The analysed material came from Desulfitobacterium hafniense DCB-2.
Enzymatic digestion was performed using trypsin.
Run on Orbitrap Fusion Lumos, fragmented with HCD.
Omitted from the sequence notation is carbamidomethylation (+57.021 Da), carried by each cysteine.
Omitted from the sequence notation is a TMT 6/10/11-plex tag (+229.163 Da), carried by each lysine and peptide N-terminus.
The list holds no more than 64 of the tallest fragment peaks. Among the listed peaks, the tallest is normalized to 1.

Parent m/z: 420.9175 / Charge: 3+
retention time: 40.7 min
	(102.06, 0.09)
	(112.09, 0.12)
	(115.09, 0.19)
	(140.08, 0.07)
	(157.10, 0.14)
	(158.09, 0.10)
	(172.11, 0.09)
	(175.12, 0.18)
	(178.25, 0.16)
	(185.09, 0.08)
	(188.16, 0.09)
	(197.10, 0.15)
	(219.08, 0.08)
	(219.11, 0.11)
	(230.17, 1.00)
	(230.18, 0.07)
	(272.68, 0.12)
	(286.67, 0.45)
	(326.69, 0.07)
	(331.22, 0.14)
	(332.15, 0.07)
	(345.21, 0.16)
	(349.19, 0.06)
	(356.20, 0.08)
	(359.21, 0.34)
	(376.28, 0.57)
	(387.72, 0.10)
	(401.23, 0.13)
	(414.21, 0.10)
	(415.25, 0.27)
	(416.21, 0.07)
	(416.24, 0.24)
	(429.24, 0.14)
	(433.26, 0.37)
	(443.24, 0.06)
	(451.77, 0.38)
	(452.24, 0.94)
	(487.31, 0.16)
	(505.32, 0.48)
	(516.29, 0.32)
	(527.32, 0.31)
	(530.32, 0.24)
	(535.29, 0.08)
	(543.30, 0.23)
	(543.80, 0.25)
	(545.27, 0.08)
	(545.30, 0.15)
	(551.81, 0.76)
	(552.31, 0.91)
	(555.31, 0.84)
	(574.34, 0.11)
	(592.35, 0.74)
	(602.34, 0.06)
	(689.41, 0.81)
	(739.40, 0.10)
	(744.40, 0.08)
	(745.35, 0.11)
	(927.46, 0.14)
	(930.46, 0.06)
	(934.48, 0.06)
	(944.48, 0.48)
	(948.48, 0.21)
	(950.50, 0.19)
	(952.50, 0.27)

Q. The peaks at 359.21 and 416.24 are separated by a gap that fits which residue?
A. The two peaks differ by 57.03; this matches glycine (G), residue mass 57.02.

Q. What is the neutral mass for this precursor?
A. Subtract 1.00728 from the m/z and multiply the result by 3: 1259.731 Da.

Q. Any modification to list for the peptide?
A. No reportable modification.

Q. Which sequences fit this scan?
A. EGRPSEK, 0.99

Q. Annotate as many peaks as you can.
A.
cleaved tag	230.17
b3-17	555.31
y4	689.41
y3	592.35
y1	376.28
y2	505.32
b3(2+)	286.67
y6(2+)	451.77
b1	359.21
b2	416.24
y4(2+)	345.21
y2-18	487.31
a1	331.22
imm. R-17	112.09
y3-18	574.34
b5-17	739.40
imm. E	102.06
b4-17(2+)	326.69
b6(2+)	443.24

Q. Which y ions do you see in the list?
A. y1, y2, y3, y4 and y6.